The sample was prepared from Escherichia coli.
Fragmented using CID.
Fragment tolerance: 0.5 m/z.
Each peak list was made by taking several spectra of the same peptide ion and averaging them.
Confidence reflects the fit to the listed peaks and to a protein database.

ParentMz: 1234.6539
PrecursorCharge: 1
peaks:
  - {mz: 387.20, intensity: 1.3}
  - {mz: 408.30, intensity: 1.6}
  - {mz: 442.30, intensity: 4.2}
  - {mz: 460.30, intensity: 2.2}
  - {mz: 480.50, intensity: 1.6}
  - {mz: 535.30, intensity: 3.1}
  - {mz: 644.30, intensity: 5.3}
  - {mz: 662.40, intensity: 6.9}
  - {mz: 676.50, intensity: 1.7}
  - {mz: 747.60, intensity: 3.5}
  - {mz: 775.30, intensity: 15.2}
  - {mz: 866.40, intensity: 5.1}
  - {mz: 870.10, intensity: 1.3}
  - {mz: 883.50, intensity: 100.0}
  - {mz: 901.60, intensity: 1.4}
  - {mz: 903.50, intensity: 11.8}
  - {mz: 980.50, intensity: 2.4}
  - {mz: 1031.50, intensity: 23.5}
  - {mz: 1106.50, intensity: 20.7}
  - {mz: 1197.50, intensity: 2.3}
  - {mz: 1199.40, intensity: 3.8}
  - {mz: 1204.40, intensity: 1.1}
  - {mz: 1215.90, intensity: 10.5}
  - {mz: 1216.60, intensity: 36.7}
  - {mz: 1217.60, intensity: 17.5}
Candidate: HVDPAAAIQQGK
Match confidence: firm
Other possibilities: n/a
Mods: none | Monoisotopic mass: 1233.6466 Da
Marked peaks: 460.30 [y4] | 883.50 [y9] | 662.40 [b7] | 775.30 [b8 +I] | 903.50 [b9 +Q] | 1031.50 [b10 +Q] | 442.30 [y4-H2O] | 1216.60 [p-H2O]